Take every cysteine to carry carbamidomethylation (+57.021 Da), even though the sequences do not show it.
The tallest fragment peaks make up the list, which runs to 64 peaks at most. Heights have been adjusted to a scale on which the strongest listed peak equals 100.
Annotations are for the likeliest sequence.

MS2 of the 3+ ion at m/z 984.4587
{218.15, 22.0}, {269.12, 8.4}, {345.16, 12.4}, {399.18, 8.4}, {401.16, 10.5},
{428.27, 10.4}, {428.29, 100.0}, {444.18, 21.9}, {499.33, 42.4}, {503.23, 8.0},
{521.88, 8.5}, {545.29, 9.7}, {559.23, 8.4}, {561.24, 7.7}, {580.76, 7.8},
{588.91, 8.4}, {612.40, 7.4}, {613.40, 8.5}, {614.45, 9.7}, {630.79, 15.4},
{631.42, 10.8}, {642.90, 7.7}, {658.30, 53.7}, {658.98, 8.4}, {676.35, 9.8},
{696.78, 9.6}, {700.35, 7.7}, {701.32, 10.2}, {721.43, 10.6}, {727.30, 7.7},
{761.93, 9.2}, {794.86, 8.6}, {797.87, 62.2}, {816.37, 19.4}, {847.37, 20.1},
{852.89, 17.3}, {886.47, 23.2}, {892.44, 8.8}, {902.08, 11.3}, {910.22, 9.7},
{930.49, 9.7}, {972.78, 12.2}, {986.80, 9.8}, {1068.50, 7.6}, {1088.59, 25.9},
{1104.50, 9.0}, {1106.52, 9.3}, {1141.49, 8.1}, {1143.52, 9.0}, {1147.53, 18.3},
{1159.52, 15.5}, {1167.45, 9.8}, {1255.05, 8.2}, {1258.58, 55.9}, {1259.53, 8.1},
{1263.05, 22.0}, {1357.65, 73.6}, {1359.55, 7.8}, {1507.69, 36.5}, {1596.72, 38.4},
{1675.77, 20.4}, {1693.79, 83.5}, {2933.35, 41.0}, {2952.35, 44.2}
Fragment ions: 218.15 = y2 +AK | 428.29 = y4 +PI | 499.33 = y5 +A | 612.40 = y6 +L | 886.47 = y8 +NC | 1088.59 = y10 +TT | 1507.69 = y14 | 797.87 = y15++ +S | 1693.79 = y16 +V | 1068.50 = y20++ | 1147.53 = y22++ +SA | 444.18 = b4 | 658.30 = b6 +TL | 816.37 = b8 +SA | 1159.52 = b11 +DDL | 1258.58 = b12 +V | 1357.65 = b13 +V | 1675.77 = y16-H2O | 1141.49 = b11-H2O | 345.16 = internal-CLA
Candidate: VNDDTLSADDLVVSN(deam)GSCTTNCLAPIAK
ID confidence: high, 90%
Also possible: none in contention
Formula: C120H199N33O49S2
Calculated mass: 2950.3536 Da
Mass error: +0.2 ppm
Bond coverage: 13 of 27
From protein: Glyceraldehyde 3-phosphate dehydrogenase (CCNA_03358, A0A0H3CEP3)
Observed mass: 2950.354 Da
Residues whose order the peaks leave open: V1-D4, T5-L6, S7-A8, D9-L11, N15-C18, N21-C22, P25-I26, A27-K28

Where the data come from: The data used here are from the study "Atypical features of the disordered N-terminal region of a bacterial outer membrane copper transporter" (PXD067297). Species: Caulobacter vibrioides NA1000. The proteins were cleaved with trypsin. Spectra from timsTOF Pro.